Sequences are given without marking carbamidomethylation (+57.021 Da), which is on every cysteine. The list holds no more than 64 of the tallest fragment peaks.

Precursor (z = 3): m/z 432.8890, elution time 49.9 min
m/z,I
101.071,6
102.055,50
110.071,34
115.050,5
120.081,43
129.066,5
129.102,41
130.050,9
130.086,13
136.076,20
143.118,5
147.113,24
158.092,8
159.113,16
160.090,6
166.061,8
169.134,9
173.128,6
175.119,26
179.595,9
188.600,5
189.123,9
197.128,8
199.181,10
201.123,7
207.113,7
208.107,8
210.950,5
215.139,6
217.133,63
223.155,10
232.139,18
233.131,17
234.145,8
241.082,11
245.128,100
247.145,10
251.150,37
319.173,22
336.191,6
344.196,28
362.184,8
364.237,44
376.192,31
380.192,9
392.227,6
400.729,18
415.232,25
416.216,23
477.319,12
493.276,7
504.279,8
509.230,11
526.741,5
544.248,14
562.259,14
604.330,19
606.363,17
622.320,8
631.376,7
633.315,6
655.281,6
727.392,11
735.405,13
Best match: IIHLEEEGGSGR
How sure: 98%
Competing matches: none
Chemical formula: C54H89N17O20; Calculated monoisotopic mass: 1295.6470 Da; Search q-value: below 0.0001; Source protein: Diacylglycerol lipase-beta (Daglb, Q91WC9); Protein positions: 595-606; Species: Mus musculus; Observed mass: 1295.645 Da; Order not shown by the fragments: I1-H3, E7-G8
Fragment ions: 102.055 [imm E], 110.071 [imm H], 158.092 [y1-NH3+], 160.090 [y3++], 175.119 [y1+], 179.595 [y4-H2O++], 188.600 [y4++], 199.181 [a2+], 208.107 [y5-H2O++], 232.139 [y2+], 319.173 [y3+], 362.184 [internal HLE-H2O], 364.237 [b3+], 376.192 [y4+], 380.192 [internal HLE], 477.319 [b4+], 493.276 [internal IHLE], 526.741 [y10-H2O++], 544.248 [y6-H2O+], 562.259 [y6+], 606.363 [b5+], 735.405 [b6+]

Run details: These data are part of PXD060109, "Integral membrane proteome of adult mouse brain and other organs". The sample material stems from Mus musculus. Recorded for this sample: genotype: wild type; material: spleen; extract: integral membrane fraction (carbonate-extracted); time: adult. Proteolysis was carried out with trypsin.